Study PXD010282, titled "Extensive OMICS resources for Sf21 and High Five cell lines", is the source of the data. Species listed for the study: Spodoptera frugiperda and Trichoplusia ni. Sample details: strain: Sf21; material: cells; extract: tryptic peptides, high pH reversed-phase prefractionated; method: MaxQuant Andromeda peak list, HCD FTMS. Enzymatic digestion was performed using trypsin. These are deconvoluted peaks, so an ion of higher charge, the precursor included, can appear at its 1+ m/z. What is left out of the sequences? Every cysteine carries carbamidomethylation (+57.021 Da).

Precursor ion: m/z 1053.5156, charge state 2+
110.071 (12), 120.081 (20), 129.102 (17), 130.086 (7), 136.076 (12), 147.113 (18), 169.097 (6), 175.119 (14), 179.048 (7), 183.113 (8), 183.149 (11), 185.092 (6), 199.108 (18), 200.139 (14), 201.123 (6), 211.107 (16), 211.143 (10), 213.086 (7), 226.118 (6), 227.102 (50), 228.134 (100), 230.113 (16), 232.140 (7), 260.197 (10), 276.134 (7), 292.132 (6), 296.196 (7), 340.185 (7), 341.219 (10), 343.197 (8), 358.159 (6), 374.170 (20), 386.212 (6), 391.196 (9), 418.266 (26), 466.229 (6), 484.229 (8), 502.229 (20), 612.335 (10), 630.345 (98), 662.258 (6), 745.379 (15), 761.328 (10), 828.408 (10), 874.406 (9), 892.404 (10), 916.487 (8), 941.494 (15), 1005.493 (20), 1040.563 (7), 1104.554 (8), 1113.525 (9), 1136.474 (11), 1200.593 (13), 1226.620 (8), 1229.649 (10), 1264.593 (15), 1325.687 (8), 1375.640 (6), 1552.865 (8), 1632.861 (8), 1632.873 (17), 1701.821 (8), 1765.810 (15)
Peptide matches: {"INLPEFQCVLM(ox)DPDGTLK": "near certain"}
PTMs: oxidation on M11
Cleavages seen: 11 of 17
Precursor neutral mass: 2105.017 Da
Residues whose order the peaks leave open: I1-N2, P4-Q7, P13-D14, G15-T16
Peak annotations:
120.081 immonium F
129.102 y1-H2O
130.086 y1-NH3
147.113 y1
183.149 int(LP-CO)
185.092 int(DP-CO)
199.108 int(PE-CO)
200.139 a2
211.107 b2-NH3
211.143 int(LP)
213.086 int(DP)
227.102 int(PE)
228.134 b2
260.197 y2
276.134 int(FQ)
340.185 int(LPE)
341.219 b3
374.170 int(PEF)
418.266 y4
502.229 int(PEFQ)
612.335 y6-H2O
630.345 y6
662.258 int(PEFQC)
745.379 y7
761.328 int(PEFQCV)
828.408 y8-CH4SO
892.404 y8
941.494 y9-CH4SO
1005.493 y9
1040.563 y10-CH4SO
1104.554 y10
1200.593 y11-CH4SO
1264.593 y11
1701.821 y15-CH4SO
1765.810 y15